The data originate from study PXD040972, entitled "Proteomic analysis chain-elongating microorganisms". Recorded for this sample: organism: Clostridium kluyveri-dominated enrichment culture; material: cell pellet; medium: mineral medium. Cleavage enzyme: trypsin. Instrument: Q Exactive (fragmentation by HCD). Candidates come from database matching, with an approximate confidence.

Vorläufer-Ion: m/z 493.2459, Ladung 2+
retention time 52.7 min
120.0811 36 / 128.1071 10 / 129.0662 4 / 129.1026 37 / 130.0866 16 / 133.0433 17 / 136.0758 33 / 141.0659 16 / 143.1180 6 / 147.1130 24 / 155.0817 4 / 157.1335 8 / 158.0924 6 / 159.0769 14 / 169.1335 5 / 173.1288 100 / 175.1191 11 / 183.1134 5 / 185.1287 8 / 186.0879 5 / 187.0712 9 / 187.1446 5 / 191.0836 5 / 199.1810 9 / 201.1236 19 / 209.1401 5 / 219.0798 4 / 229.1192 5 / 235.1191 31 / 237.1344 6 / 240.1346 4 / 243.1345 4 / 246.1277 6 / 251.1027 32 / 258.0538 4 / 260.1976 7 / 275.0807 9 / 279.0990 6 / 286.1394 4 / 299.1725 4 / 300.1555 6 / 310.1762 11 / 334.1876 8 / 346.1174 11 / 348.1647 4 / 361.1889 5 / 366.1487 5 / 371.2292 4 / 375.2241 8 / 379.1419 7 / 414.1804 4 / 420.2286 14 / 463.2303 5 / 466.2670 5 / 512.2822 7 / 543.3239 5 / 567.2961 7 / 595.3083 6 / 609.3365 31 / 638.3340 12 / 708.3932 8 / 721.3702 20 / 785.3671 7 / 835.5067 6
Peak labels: y1 = 147.1130, y2 = 260.1976, y3 = 420.2286, y4 = 567.2961, y5 = 638.3340, y6 = 785.3671, b2 = 201.1236, y1-H2O = 129.1026, y1-NH3 = 130.0866, y6-CH4SO = 721.3702, b2-H2O = 183.1134, a2 = 173.1288, internal M[+15.9949]AF = 366.1487, internal AFC[+57.0215] = 379.1419, imm(F) = 120.0811, imm(C(cam)) = 133.0433
Likeliest peptide: SIM[+15.9949]AFC[+57.0215]LK
How sure: firm
Chemical formula: C43H72N10O12S2
Share of listed intensity explained: 44%
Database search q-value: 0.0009
Order not fixed by the main ion series: S1-I2